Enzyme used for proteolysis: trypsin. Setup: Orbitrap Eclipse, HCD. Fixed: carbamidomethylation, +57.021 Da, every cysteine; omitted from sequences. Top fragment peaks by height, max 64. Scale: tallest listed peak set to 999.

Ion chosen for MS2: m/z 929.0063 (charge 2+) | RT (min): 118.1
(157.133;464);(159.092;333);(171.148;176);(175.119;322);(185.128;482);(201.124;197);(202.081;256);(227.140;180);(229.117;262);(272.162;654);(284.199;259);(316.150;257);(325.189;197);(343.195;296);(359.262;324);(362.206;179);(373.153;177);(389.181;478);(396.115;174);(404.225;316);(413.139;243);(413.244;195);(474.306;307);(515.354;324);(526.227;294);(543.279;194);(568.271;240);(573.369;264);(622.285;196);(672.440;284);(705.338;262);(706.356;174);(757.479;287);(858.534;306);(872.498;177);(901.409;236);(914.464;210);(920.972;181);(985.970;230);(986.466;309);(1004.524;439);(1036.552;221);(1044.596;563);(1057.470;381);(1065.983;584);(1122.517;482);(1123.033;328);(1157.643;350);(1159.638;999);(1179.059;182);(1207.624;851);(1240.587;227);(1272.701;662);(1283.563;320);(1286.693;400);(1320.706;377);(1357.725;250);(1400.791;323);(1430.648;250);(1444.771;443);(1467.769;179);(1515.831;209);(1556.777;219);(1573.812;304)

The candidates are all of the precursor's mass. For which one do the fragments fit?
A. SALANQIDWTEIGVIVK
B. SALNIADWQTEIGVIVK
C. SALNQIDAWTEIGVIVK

Candidate A. For the b and y ions, the match counts are 10 for A, 5 for B and 6 for C.

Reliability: 99%
Peak identities:
ion	m/z
y3	359.262
y5	515.354
y7	757.479
y8	858.534
y9	1044.596
y10	1159.638
y11	1272.701
y12	1400.791
b3	272.162
b4	343.195
b4-18	325.189
b6-17	568.271
immonium W	159.092
Probable co-eluting peptide: AIVESAENLEEVVSVLR (2+), giving y1 175.119, b2 185.128, b3 284.199, y5 573.369, y6 672.440, y10 1157.643, y11 1286.693, y12 1357.725, y14 1573.812